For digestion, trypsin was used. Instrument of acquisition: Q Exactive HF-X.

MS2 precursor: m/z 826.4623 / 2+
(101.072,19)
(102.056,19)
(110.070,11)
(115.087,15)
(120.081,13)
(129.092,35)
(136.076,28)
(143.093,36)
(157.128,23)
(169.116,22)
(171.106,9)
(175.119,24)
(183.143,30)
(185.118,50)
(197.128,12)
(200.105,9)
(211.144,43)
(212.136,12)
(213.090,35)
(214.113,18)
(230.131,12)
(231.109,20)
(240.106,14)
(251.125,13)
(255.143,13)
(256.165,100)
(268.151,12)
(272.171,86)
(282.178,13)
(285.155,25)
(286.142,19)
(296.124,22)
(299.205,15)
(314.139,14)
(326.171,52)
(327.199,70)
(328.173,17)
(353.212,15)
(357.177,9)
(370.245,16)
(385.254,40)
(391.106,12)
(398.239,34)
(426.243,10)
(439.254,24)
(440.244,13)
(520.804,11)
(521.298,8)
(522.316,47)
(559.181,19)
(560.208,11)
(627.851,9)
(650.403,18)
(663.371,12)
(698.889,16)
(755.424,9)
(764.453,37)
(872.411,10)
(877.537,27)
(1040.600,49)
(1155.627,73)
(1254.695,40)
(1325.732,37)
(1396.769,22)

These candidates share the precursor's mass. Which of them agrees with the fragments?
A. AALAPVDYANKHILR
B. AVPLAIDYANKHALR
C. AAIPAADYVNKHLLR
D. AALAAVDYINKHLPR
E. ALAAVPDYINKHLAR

AALAAVDYINKHLPR (D). Matching b and y ions: 8 for A, 1 for B, 6 for C, 20 for D and 7 for E.

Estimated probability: 0.99
Matched peaks:
110.070  immonium H
115.087  a(2)
136.076  immonium Y
175.119  y(1)
211.144  int. LP
255.143  y(2)-NH3
256.165  b(3)
272.171  y(2)
286.142  int. AVD
299.205  a(4)
327.199  b(4)
357.177  int. AAVD
370.245  a(5)
385.254  y(3)
398.239  b(5)
520.804  y(8)++
522.316  y(4)
627.851  y(10)++
650.403  y(5)
663.371  y(11)++
698.889  y(12)++
755.424  y(13)++
764.453  y(6)
877.537  y(7)
1040.600  y(8)
1155.627  y(9)
1254.695  y(10)
1325.732  y(11)
1396.769  y(12)